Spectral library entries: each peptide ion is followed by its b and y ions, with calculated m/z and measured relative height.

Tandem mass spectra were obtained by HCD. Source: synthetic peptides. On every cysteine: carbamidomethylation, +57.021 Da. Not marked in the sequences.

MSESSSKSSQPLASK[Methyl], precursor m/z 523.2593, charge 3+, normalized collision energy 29
161.128 1 y1
219.080 11 b2
248.160 3 y2
265.171 7 y5^2
319.198 4 y3
432.282 2 y4
480.280 1 y9^2
529.334 26 y5
567.312 14 y11^2
610.828 49 y12^2
675.349 45 y13^2
718.865 100 y14^2
744.425 6 y7
831.457 14 y8
959.552 3 y9

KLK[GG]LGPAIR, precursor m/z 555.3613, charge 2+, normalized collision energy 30
175.119 38 y1
242.186 14 b2
288.203 4 y2
434.772 24 y7^2
456.293 23 y4
468.305 5 b8^2
484.324 30 b3
491.314 30 y8^2
513.314 90 y5
597.408 23 b4
626.398 92 y6
654.430 7 b5
822.520 6 b7
868.536 100 y7
935.604 11 b8
981.620 71 y8

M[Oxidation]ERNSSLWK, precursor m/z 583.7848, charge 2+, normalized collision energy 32
147.113 74 y1
277.085 1 b2
317.634 2 b5^2
333.192 69 y2
361.150 5 b6^2
417.692 1 b7^2
433.186 2 b3
445.746 6 y7^2
446.276 5 y3
510.267 3 y8^2
510.732 6 b8^2
533.308 2 y4
547.229 2 b4
620.340 2 y5
634.261 3 b5
721.293 28 b6
734.383 3 y6
834.377 100 b7
890.484 1 y7
1020.457 27 b8

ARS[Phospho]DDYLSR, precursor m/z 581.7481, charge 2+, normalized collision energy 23
175.119 14 y1
228.146 17 b2
262.151 16 y2
375.235 15 y3
395.144 13 b3
510.171 28 b4
538.298 100 y4
546.229 7 y8^2
625.198 85 b5
653.325 35 y5
768.352 19 y6
788.261 14 b6
901.345 17 b7
935.351 13 y7
988.377 8 b8

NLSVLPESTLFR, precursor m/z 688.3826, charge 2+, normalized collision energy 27
175.119 2 y1
228.134 45 b2
315.166 11 b3
414.235 14 b4
425.227 8 y7^2
481.769 4 y8^2
527.319 9 b5
623.351 4 y5
752.394 2 y6
849.446 100 y7
962.531 36 y8
1061.599 15 y9
1148.631 34 y10

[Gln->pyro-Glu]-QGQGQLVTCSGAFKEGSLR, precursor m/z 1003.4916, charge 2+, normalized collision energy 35
169.061 5 b2
175.119 13 y1
288.203 4 y2
297.119 98 b3
354.141 63 b4
375.235 3 y3
432.257 34 y4
482.199 100 b5
482.764 1 y9^2
526.280 2 y10^2
561.299 17 y5
595.283 68 b6
606.296 5 y11^2
656.819 13 y12^2
689.394 13 y6
694.352 6 b7
706.354 5 y13^2
762.896 4 y14^2
795.400 3 b8
836.462 14 y7
855.436 2 y16^2
907.500 7 y8
964.521 20 y9
1051.553 28 y10
1211.584 33 y11
1312.631 89 y12
1411.700 41 y13
1524.784 16 y14

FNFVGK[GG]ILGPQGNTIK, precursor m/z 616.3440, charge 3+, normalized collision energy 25
147.113 5 y1
260.197 2 y2
262.119 78 b2
361.245 2 y3
379.214 41 y7^2
404.211 1 b6^2
407.725 29 y8^2
409.187 40 b3
460.753 3 b7^2
464.267 14 y9^2
508.255 13 b4
517.295 3 b8^2
520.809 3 y10^2
532.309 14 y5
545.806 2 b9^2
565.277 1 b5
641.878 12 y11^2
660.367 9 y6
670.388 95 y12^2
719.922 58 y13^2
757.420 44 y7
793.457 76 y14^2
807.415 9 b6
814.442 100 y8
850.478 14 y15^2
920.499 16 b7
927.526 38 y9
1033.583 6 b8
1040.610 15 y10
1090.604 5 b9
1339.769 1 y12

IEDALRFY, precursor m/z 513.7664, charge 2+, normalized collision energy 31
182.081 3 y1
243.134 31 b2
329.150 4 y2
349.695 2 b6^2
358.161 8 b3
429.198 3 b4
485.251 9 y3
598.335 12 y4
669.372 24 y5
698.383 4 b6
784.399 100 y6
845.452 3 b7
913.441 52 y7

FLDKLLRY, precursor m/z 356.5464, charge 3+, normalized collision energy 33
182.081 2 y1
261.160 3 b2
338.182 12 y2
346.726 12 y5^2
404.240 11 y6^2
451.266 69 y3
460.782 5 y7^2
564.350 100 y4
692.445 34 y5
807.472 35 y6